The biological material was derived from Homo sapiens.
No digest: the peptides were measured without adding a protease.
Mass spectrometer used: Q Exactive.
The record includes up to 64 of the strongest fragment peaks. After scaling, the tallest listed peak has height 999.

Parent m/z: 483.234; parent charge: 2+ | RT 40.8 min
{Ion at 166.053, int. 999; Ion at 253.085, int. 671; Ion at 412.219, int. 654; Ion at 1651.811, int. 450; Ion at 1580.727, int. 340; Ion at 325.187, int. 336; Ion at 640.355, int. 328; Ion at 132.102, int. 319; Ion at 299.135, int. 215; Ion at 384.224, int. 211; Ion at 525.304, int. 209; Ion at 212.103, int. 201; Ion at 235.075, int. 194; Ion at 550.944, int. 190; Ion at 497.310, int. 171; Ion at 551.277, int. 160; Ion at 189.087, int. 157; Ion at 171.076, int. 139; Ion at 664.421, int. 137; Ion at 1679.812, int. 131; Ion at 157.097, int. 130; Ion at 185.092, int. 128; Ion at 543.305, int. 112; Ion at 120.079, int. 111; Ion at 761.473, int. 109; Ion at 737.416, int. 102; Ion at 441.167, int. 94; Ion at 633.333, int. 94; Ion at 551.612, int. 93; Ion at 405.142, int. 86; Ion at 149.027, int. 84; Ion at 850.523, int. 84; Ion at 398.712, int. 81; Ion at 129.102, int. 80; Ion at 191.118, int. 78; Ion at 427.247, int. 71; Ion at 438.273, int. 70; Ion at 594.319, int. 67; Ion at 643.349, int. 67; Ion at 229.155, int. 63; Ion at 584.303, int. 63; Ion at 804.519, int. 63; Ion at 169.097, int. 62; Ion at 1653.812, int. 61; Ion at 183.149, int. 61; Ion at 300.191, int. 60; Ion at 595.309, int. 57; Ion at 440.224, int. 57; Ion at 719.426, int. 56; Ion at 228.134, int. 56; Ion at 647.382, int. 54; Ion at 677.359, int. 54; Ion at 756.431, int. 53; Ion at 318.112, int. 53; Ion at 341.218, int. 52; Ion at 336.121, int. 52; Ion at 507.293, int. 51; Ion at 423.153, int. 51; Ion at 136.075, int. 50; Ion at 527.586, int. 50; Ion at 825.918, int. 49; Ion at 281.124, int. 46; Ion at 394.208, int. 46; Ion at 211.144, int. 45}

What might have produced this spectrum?
SPNLISTSM[Oxidation]
Confidence: 99%
Lower-ranked matches: none

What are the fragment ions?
[(166.05, "y1"), (253.09, "y2"), (441.17, "y4"), (185.09, "b2"), (299.14, "b3"), (412.22, "b4"), (525.30, "b5"), (189.09, "y2-CH4SO"), (235.08, "y2-H2O"), (336.12, "y3-H2O"), (423.15, "y4-H2O"), (281.12, "b3-H2O"), (394.21, "b4-H2O"), (507.29, "b5-H2O"), (594.32, "b6-H2O"), (595.31, "b6-NH3"), (157.10, "a2"), (384.22, "a4"), (497.31, "a5"), (325.19, "internal PNL"), (341.22, "internal NLI"), (438.27, "internal PNLI")]